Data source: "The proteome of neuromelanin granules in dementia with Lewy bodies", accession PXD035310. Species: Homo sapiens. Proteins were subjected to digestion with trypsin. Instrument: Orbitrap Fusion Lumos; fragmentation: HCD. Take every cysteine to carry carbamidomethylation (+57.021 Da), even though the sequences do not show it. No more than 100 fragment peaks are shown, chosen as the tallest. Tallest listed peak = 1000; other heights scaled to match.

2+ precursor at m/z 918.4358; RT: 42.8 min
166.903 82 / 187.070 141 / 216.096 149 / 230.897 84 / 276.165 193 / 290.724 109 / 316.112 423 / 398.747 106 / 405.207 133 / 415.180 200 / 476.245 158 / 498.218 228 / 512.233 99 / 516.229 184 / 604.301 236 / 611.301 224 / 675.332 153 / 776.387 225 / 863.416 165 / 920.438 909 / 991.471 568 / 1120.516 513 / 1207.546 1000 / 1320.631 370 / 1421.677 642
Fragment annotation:
y2 +TR: 276.165
y3 +E: 405.207
y4 +A: 476.245
y6 +GA: 604.301
y7 +A: 675.332
y8 +T: 776.387
y9 +S: 863.416
y10 +G: 920.438
y11 +A: 991.471
y12 +E: 1120.516
y13 +S: 1207.546
y14 +L: 1320.631
y15 +T: 1421.677
b2 +AD: 187.070
b3 +E: 316.112
b4 +V: 415.180
b5 +T: 516.229
b5-H2O: 498.218
b6-H2O: 611.301
int AGS: 216.096
Matches: {"ADEVTLSEAGSTAGAAETR": "99%"}
Calculated monoisotopic mass: 1834.8545 Da
Precursor mass error: +1.4 ppm
Share of listed intensity explained: 93%
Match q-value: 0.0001
Species: Homo sapiens
Precursor neutral mass: 1834.857 Da
Order not shown by the fragments: A1-D2, G14-A15, T18-R19